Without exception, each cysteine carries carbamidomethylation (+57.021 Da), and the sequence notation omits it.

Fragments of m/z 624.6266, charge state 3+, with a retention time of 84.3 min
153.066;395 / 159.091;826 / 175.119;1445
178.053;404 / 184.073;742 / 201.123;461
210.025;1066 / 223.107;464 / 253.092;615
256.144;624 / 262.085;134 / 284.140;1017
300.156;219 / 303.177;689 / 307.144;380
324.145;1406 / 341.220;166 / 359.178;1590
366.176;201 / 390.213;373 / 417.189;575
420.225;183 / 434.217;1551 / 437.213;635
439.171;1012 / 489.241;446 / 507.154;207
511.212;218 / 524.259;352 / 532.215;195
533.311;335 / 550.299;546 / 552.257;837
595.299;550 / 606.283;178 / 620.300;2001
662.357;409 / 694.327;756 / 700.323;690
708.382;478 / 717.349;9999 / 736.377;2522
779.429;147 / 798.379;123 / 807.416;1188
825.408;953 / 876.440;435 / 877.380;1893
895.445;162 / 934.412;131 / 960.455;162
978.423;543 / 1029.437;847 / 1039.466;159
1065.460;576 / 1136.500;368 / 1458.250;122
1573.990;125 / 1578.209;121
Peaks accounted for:
m/z 175.119: y_1
m/z 303.177: y_2
m/z 434.217: y_3
m/z 620.300: y_4
m/z 717.349: y_5
m/z 359.178: y_5 2+
m/z 877.380: y_6
m/z 978.423: y_7
m/z 1065.460: y_8
m/z 1136.500: y_9
m/z 324.145: b_2
m/z 439.171: b_3
m/z 552.257: b_4
m/z 736.377: b_6
m/z 807.416: b_7
m/z 417.189: y_3-NH3
m/z 700.323: y_5-NH3
m/z 876.440: b_8-H2O
m/z 489.241: b_9-H2O 2+
m/z 524.259: a_4
m/z 708.382: a_6
m/z 253.092: int(HD)
m/z 256.144: int(PW-CO)
m/z 262.085: int(TC)
m/z 284.140: int(PW)
m/z 300.156: int(DIA)
m/z 366.176: int(HDI)
m/z 437.213: int(HDIA)
m/z 159.091: immonium W
Likeliest peptide: WHDIAIASTCPWMQR - very strong, 99%
Modified residues: only the fixed ones
Matched intensity: 76%
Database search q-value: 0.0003
Protein's organism: Salmo salar
Order taken from the database: W1-H2, A5-I6

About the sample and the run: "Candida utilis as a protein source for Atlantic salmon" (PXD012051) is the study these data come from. The sample comes from Salmo salar. Experimental condition: material: blood plasma. The protein sample was treated with trypsin for digestion. The instrument was Q Exactive.